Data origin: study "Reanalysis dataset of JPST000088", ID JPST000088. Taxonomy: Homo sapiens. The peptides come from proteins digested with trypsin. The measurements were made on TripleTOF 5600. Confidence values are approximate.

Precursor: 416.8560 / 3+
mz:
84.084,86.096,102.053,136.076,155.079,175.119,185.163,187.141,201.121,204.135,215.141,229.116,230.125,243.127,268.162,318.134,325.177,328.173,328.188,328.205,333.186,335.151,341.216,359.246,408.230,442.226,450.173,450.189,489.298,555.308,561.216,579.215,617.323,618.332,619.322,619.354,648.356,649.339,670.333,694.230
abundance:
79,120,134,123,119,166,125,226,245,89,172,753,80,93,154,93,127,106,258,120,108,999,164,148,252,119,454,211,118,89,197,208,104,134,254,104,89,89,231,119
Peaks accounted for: 175.119 is y1 +R, 335.151 is y2 +C(+57.02), 450.173 is y3 +D, 579.215 is y4 +E, 694.230 is y5 +D, 229.116 is b2 +VE, 328.188 is b3 +V, 555.308 is b5 +LN, 670.333 is b6 +D, 201.121 is a2, 442.226 is int VLND, 86.096 is imm(L/I), 102.053 is imm(E)
Candidates: {"VEVLNDEDC(+57.02)R": "very strong, 99%"}
Mods: carbamidomethylation on C9; Error: +0.8 ppm; Share of listed intensity explained: 51%; Bonds covered: 7 of 9; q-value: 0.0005; Source protein: Nucleoredoxin (NXN, Q6DKJ4); Protein positions: 294-303; Protein's organism: Homo sapiens; Observed mass: 1247.546 Da; Order taken from the database: V1-E2, L4-N5